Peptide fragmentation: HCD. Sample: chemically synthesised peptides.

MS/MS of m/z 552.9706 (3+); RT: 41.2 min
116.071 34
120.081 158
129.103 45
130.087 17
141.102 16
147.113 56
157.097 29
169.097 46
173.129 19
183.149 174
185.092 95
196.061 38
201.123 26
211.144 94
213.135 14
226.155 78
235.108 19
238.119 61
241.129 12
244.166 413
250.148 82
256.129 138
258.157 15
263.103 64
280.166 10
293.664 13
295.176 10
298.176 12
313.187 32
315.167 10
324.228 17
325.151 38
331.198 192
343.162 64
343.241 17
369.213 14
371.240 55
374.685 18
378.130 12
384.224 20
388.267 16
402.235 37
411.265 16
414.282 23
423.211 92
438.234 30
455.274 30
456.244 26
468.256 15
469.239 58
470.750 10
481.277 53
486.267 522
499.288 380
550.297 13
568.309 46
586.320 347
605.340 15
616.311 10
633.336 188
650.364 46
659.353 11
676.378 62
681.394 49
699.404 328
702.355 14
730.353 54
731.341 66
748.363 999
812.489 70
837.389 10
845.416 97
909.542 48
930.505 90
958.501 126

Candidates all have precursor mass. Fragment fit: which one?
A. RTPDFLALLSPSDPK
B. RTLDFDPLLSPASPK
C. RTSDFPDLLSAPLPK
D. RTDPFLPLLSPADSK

Option B. b and y ions matched in the spectrum: 3 for A, 21 for B, 3 for C and 2 for D.

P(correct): 99%
Peaks accounted for:
immonium F 120.081
y1-H2O 129.103
y1-NH3 130.087
int. PA-CO 141.102
y1 147.113
y3-H2O++ 157.097
int. PA 169.097
int. LS-CO 173.129
int. PL-CO 183.149
int. SP 185.092
int. LS 201.123
int. PL 211.144
y2-H2O 226.155
int. DF-CO 235.108
int. SPA-H2O 238.119
b2-NH3 241.129
y2 244.166
y5++ 250.148
int. SPA 256.129
b2 258.157
int. DF 263.103
int. LSP-H2O 280.166
y6++ 293.664
int. LSP 298.176
y3-H2O 313.187
int. PLL 324.228
y3 331.198
int. SPAS 343.162
a3 343.241
int. LSPA 369.213
b3 371.240
b6++ 374.685
int. DFD 378.130
y4-H2O 384.224
y4 402.235
b7++ 423.211
y9++ 455.274
b4-H2O 468.256
b4-NH3 469.239
b8-H2O++ 470.750
y5-H2O 481.277
b4 486.267
y5 499.288
y6-H2O 568.309
y6 586.320
a5 605.340
b5-NH3 616.311
b5 633.336
y7-H2O 681.394
y7 699.404
b6-H2O 730.353
b6-NH3 731.341
b6 748.363
y8 812.489
b7 845.416
y9 909.542
a8 930.505
b8 958.501